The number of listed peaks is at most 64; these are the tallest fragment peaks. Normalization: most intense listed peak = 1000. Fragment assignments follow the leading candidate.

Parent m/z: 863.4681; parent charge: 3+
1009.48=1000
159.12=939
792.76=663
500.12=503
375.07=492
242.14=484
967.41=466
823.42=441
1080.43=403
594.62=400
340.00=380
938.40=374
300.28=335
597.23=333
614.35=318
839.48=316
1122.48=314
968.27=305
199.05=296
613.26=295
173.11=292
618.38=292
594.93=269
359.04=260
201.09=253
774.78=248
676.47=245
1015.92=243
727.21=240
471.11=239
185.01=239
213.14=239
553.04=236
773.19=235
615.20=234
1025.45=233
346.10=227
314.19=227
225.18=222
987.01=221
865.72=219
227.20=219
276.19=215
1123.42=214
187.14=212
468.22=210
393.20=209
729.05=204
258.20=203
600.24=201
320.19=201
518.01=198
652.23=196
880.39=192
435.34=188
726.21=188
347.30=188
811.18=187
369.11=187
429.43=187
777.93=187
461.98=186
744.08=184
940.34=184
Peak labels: 276.19 [y2]; 375.07 [y3]; 823.42 [y7]; 938.40 [y8]; 1009.48 [y9]; 1122.48 [y10]; 618.38 [y11^2+]; 940.34 [y16^2+]; 242.14 [b2]; 468.22 [b4]; 652.23 [b6]; 967.41 [b9]; 1080.43 [b10]; 159.12 [imm. W]; 968.27 [b9 iso1]; 1123.42 [y10 iso1]
Top hit: LKPELAGEELWSLLADFTTVVEK, probability 99%
Elemental formula: C120H190N26O37 | Monoisotopic mass: 2587.3785 Da | Mass error: +1.5 ppm | Intensity explained: 35% | Cleavages seen: 13 of 22 | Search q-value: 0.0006 | Precursor neutral mass: 2587.382 Da | Stretches of unproven order: L1-K2, P3-E4, L5-A6, W11-S12, F17-V20, E22-K23

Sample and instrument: The protease used was trypsin. For these spectra the fragmentation method was HCD. Fragment tolerance: 0.5 m/z.